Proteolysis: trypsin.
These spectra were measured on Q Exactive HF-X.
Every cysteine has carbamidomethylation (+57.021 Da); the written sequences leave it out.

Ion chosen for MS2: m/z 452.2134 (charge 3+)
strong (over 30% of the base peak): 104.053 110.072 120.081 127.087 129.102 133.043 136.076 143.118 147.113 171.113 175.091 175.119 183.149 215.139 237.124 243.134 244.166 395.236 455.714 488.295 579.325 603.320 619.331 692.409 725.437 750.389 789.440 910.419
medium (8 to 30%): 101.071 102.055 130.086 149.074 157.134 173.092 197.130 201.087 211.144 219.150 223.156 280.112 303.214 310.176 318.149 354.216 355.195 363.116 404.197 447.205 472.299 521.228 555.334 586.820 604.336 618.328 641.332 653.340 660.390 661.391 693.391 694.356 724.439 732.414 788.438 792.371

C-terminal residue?
R, that is, arginine.

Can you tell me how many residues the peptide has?
Length: 11 residues.

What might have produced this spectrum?
#1 LEAMCFDGQKR (99%)

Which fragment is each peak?
215.14  a2+
120.08  F immonium
488.30  y4+
175.12  y1+
750.39  y6+
910.42  y7+
603.32  y5+
133.04  C(cam) immonium
455.71  y7++
243.13  b2+
104.05  M immonium
303.21  y2+
102.06  E immonium
101.07  Q immonium
363.12  internal-AMC
447.21  y7-NH3++

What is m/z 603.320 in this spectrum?
m/z 603.320 = y5+; the last 5 residues (DGQKR), charge 1+.

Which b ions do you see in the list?
b2.

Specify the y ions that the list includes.
y1, y2, y4, y5, y6 and y7.

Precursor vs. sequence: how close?
Theory gives m/z 452.2129; the error is then +1.1 ppm.